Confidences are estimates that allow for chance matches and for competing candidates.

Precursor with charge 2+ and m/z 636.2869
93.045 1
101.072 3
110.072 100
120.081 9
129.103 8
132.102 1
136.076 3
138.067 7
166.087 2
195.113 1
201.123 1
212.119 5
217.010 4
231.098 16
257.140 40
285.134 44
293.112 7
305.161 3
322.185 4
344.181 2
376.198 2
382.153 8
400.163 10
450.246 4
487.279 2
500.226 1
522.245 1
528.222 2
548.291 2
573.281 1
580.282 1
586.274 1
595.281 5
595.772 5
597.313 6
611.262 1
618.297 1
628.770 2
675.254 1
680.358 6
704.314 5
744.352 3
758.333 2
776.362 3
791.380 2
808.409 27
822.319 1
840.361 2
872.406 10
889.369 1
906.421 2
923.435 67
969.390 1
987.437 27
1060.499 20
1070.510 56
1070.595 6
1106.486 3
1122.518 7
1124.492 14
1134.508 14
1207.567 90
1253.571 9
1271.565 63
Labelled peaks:
- y1 +F, 166.087
- y2 +R, 322.185
- y3 +Q, 450.246
- y4 +F, 597.313
- y5 +M(ox), 744.352
- y6 +Q, 872.406
- y7 +D, 987.437
- y8 +F, 1134.508
- b2 +HF, 285.134
- b3 +D, 400.163
- b4 +Q, 528.222
- b5 +M(ox), 675.254
- b6 +F, 822.319
- b8 +QR, 1106.486
- y2-17, 305.161
- y4-17, 580.282
- y6-64, 808.409
- y7-64, 923.435
- y8-64, 1070.510
- b3-18, 382.153
- b5-64, 611.262
- a2, 257.140
- a4, 500.226
- parent, 1271.565
- Q immonium, 101.072
- H immonium, 110.072
- F immonium, 120.081
Sequence: HFDQM(ox)FQRF - 99%
Molecular formula: C58H78N16O15S | Explained intensity: 68% | Bond coverage: 8 of 8 | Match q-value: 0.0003 | Neutral mass: 1270.559 Da

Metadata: The analysed material came from Homo sapiens. Sample details: extract: MHC class I immunoprecipitated peptides. Was there a digestion step? No, the peptides were measured without protease treatment. MS instrument: orbitrap.